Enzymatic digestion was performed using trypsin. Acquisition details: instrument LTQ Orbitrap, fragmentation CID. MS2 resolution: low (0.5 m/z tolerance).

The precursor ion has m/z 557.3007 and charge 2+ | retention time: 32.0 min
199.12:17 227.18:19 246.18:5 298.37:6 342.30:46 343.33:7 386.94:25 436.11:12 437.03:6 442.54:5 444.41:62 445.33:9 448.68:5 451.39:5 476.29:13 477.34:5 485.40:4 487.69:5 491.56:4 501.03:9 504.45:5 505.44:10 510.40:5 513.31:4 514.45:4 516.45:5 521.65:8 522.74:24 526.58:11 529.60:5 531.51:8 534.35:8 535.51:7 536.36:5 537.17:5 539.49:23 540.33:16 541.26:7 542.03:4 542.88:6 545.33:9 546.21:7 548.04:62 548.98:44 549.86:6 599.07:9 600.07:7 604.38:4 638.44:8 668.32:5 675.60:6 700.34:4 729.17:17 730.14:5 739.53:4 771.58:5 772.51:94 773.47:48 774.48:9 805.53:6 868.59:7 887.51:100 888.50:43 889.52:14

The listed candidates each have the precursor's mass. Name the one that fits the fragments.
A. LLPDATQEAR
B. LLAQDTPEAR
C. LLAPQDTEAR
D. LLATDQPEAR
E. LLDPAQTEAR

Option E, LLDPAQTEAR. The b and y ions that match come to 10 for A, 9 for B, 10 for C, 10 for D and 15 for E.

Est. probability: 99%
Identified fragments:
a2+: 199.12
b2+: 227.18
y2+: 246.18
b3+: 342.30
y7++: 386.94
y8++: 444.41
y4+: 476.29
y4+ iso1: 477.34
y9++: 501.03
b5+: 510.40
precursor-H2O++: 548.04
y5+: 604.38
b6+: 638.44
b7+: 739.53
y7+: 772.51
y7+ iso1: 773.47
b8+: 868.59
y8+: 887.51
y8+ iso1: 888.50